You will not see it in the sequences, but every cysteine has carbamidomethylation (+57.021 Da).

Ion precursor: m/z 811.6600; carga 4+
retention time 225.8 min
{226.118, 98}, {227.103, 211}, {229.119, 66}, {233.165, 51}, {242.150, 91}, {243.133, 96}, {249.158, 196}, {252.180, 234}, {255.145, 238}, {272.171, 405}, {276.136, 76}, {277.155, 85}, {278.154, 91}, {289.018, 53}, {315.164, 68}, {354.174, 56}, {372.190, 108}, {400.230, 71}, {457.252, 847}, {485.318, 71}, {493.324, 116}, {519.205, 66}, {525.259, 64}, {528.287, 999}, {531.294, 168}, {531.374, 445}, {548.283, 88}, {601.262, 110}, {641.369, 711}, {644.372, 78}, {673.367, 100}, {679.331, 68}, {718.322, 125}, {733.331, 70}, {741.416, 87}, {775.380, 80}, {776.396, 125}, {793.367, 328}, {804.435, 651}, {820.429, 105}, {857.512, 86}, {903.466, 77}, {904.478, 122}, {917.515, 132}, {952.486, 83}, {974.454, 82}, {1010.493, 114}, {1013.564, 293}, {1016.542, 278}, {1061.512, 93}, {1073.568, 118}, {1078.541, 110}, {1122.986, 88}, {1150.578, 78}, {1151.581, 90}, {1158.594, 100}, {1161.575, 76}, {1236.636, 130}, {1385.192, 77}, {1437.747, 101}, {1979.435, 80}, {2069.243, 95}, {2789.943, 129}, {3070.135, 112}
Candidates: {"KNEPLASYLGYTVN(deam)SATASSGDVLYIAGQPR": "85%"}
Modified residues: deamidation on N14
Chemical formula: C143H223N37O49
Calculated mass: 3242.6095 Da
Error: +0.4 ppm
Explained intensity: 54%
Backbone bonds with an ion: 13 of 30
Protein match: Integrin alpha-1 (ITGA1, P56199)
Peaks accounted for: 272.171 -> y2, 400.230 -> y3, 457.252 -> y4, 528.287 -> y5, 641.369 -> y6, 804.435 -> y7, 917.515 -> y8, 372.190 -> b3, 903.466 -> b8, 1016.542 -> b9, 1073.568 -> b10, 1236.636 -> b11, 776.396 -> b14++, 255.145 -> y2-NH3, 226.118 -> b2-NH3, 354.174 -> b3-H2O, 1385.192 -> b27-H2O++, 227.103 -> EP internal, 242.150 -> IAG internal, 249.158 -> YL-CO internal, 277.155 -> YL internal

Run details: Organism of origin: Homo sapiens. Sample details: material: eutopic endometrial stromal cells; method: SILAC spike-in standard, Q Exactive LC-MS/MS. Protease: trypsin. Fragmented using HCD.